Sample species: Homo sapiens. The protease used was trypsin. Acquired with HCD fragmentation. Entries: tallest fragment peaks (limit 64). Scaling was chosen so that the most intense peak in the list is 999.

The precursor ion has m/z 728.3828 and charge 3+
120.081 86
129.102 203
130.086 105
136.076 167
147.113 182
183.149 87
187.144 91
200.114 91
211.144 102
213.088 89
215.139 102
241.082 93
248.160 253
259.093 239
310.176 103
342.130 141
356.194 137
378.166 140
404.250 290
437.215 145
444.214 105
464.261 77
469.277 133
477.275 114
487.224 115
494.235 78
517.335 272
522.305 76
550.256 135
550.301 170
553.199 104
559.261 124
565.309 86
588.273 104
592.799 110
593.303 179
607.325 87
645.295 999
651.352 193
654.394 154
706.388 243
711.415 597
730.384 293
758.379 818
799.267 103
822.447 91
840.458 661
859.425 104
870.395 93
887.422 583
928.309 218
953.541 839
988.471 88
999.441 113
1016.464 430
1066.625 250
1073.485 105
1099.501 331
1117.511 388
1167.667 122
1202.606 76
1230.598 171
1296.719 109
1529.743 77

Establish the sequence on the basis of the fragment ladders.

Precursor (3+) at m/z 728.3828: neutral mass 2182.127 Da.

The y-ion series, read from the C-terminus, with a start of 19.018 (water plus a proton):
y1 147.113: +128.095 = K
y2 248.160: +101.047 = T
y 404.250: +156.090 = maybe R, or G + V; order not shown
y 517.335: +113.085 = L/I
y 654.394: +137.059 = H
y 711.415: +57.021 = G
y 840.458: +129.043 = E
y 953.541: +113.083 = L/I
y 1066.625: +113.084 = L/I
y 1167.667: +101.042 = T
y 1296.719: +129.052 = E
What remains between the final y ion and the whole peptide (MH+)? 886.41 = a gap of unknown composition

Stepping through the b ions from the N-terminus, beginning from a proton (1.007):
b 200.114: +199.107 = maybe A + Q; order not shown
b 487.224: +287.110 = maybe T + W; order not shown
b 588.273: +101.049 = T
b 645.295: +57.022 = G
b 758.379: +113.084 = L/I
b 887.422: +129.043 = E
b 1016.464: +129.042 = E
b 1117.511: +101.047 = T
b 1230.598: +113.087 = L/I
b 1529.743: +299.145 = maybe L/I + W; order not shown

The steps fix [199.107 Da][287.110 Da]TGLEETLLEGHL[156.090 Da]TK, where a mass stands for residues that they leave open. Read L as L or I.

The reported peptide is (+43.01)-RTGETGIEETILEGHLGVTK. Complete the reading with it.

Gap 199.107 -> (+43.01)-R (199.107)
Gap 287.110 -> TGE (287.112)
Gap 156.090 -> GV (156.090)
The whole peptide comes to 2182.123 Da, against 2182.127 measured.

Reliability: high
What each peak is: 645.295 b6; 953.541 y9; 758.379 b7; 840.458 y8; 711.415 y7; 887.422 b8; 1016.464 b9; 1117.511 b10; 1099.501 b10-18; 730.384 a7; 404.250 y4; 517.335 y5; 248.160 y2; 1066.625 y10; 259.093 int EE; 129.102 y1-18; 147.113 y1; 1230.598 b11; 654.394 y6; 437.215 int LEGH; 550.256 b10-18^2; 559.261 b10^2; 1167.667 y11; 487.224 b4; 477.275 y9^2; 999.441 b9-17; 1296.719 y12; 130.086 y1-17; 444.214 b8^2; 588.273 b5; 859.425 a8; 215.139 int TI; 870.395 b8-17; 241.082 int EE-18; 200.114 b1; 822.447 y8-18; 187.144 int TI-28; 988.471 a9; 1529.743 b14; 1202.606 a11